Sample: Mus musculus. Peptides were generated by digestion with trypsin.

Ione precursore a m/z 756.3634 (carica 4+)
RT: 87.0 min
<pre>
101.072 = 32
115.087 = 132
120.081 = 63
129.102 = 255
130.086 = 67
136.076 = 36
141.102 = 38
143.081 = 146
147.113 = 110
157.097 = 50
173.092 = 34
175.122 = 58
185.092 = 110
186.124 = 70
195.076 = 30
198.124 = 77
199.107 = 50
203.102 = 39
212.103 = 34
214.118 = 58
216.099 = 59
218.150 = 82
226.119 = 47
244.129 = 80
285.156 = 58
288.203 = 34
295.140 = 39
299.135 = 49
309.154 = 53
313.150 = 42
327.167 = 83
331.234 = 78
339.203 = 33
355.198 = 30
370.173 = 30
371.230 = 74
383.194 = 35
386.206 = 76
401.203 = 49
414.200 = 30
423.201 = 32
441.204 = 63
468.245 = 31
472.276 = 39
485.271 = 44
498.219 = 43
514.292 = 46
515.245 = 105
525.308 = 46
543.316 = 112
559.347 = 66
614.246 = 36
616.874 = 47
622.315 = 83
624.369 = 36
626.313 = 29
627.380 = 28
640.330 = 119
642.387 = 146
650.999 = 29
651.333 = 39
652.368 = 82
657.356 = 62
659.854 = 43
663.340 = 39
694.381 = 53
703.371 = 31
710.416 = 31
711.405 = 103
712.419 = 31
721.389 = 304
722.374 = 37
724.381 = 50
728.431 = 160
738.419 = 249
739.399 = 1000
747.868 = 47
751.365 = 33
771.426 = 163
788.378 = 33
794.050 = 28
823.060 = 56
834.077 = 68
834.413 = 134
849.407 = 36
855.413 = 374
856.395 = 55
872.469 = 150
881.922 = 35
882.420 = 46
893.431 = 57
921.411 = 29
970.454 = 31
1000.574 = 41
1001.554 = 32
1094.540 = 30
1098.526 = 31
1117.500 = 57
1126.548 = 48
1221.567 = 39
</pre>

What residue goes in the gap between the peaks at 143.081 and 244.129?
Between the peaks lies a gap of 101.048, matching threonine (T), for which the residue mass is 101.048.

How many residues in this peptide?
It contains 28 residues.

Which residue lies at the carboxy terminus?
K, that is, lysine.

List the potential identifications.
#1 AATTNPSQGEDLKM(ox)DEGNFKTPDIDLAK: 99%

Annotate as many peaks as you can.
855.41 [y15++], 129.10 [y1-H2O], 771.43 [y7], 872.47 [y8], 143.08 [b2], 115.09 [a2], 147.11 [y1], 327.17 [b4-H2O], 218.15 [y2], 244.13 [b3], 331.23 [y3], 130.09 [y1-NH3], 559.35 [y5], 441.20 [b5-H2O], 120.08 [immonium F], 893.43 [y24+++], 1117.50 [b21-H2O++], 823.06 [y22+++], 724.38 [y13++], 299.14 [NPS internal], 1126.55 [y20++], 226.12 [b3-H2O], 659.85 [y12++], 313.15 [TNP internal], 1000.57 [y9], 295.14 [TNP-H2O internal], 651.33 [y12-NH3++], 614.25 [PSQGED internal], 751.37 [y20+++], 101.07 [immonium Q], 414.20 [TTNP internal], 1094.54 [y20-CH4SO++], 370.17 [PSQG internal], 651.00 [y17+++], 794.05 [y21+++]

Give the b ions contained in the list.
b2 and b3.